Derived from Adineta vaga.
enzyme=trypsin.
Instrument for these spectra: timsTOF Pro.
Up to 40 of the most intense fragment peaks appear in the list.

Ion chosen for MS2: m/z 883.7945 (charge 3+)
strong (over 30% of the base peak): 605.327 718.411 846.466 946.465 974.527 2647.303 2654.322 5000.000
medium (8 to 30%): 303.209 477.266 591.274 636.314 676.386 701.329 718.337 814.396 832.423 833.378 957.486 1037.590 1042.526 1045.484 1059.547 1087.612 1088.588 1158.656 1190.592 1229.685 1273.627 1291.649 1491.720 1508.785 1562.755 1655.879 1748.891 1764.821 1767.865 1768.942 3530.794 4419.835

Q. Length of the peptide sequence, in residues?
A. Peptide length = 24 residues.

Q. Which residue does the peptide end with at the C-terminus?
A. K (lysine).

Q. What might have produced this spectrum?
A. NISFENQLLMTEAALQQLQSSVGK 0.99

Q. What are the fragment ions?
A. {"b_8": 946.465, "y_9": 974.527, "y_8": 846.466, "y_6": 605.327, "y_7": 718.411, "b_13": 1491.720, "y_5": 477.266, "y_10": 1087.612, "b_11-H2O": 1273.627, "y_11": 1158.656, "b_7": 833.378, "b_9": 1059.547, "y_12": 1229.685, "b_14": 1562.755, "b_11": 1291.649, "b_10": 1190.592, "b_9-NH3": 1042.526, "b_5": 591.274}

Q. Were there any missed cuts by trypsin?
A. Missed cleavages: none.